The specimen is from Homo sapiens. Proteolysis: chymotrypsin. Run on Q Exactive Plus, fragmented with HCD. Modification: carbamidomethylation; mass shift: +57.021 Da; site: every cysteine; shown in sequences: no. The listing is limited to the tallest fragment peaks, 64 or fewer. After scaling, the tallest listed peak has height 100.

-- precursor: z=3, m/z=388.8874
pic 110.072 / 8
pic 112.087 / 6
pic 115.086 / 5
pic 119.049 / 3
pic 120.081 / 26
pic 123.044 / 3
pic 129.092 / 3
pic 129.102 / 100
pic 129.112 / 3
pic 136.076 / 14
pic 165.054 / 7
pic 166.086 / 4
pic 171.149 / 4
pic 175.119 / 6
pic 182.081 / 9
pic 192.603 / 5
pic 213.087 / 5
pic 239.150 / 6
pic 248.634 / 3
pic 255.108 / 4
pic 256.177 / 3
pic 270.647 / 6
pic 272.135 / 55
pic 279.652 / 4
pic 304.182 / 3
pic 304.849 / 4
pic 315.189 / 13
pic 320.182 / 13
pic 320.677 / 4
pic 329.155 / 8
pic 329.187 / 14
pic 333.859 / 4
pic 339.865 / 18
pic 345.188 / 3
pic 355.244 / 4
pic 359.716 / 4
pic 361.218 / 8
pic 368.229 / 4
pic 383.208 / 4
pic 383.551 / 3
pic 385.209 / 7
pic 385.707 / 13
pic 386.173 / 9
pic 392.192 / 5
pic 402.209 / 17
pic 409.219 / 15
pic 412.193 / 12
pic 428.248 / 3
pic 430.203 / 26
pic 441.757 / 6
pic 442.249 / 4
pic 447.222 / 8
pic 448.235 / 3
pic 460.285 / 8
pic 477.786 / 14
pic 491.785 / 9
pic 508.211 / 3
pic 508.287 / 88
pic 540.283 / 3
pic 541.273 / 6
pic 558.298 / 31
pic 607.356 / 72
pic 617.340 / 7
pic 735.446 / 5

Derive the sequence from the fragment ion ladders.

Precursor m/z 388.8874, charge 3+, neutral mass 1163.640 Da.

For the y series, read from the C-terminus and start from water plus a proton (19.018):
y1 166.086: +147.068 = F
y3 409.219: +243.133 = tentatively D + K, or R + S, order unknown
y4 508.287: +99.068 = V
y5 607.356: +99.069 = V
y6 735.446: +128.090 = K
The last y ion falls 429.20 short of MH+, which corresponds to a gap (residues unknown)

Stepping through the b ions from the N-terminus, beginning from a proton (1.007):
b2 272.135: +271.128 = tentatively D + R, order unknown
b3 329.155: +57.020 = G
b4 430.203: +101.048 = T
b5 558.298: +128.095 = K

These steps get as far as [271.128]GTKVV[243.133]F, leaving the gaps open.

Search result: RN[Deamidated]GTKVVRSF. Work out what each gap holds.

RN[Deamidated] accounts for the 271.128 gap (calc. 271.128).
RS accounts for the 243.133 gap (calc. 243.133).
Calculated mass 1163.641 Da; observed 1163.640 Da.

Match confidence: 0.99
Fragment ions: 166.086 = y1 | 409.219 = y3 | 508.287 = y4 | 607.356 = y5 | 304.182 = y5++ | 735.446 = y6 | 368.229 = y6++ | 272.135 = b2 | 329.155 = b3 | 430.203 = b4 | 558.298 = b5 | 279.652 = b5++ | 329.187 = b6++ | 392.192 = y3-NH3 | 359.716 = y6-NH3++ | 255.108 = b2-NH3 | 412.193 = b4-H2O | 540.283 = b5-H2O | 541.273 = b5-NH3 | 270.647 = b5-H2O++ | 320.182 = b6-H2O++ | 320.677 = b6-NH3++ | 129.112 = a1 | 402.209 = a4 | 383.208 = prec-NH3+++ | 256.177 = internal-VR | 355.244 = internal-VVR | 112.087 = R-NH3 immonium | 120.081 = F immonium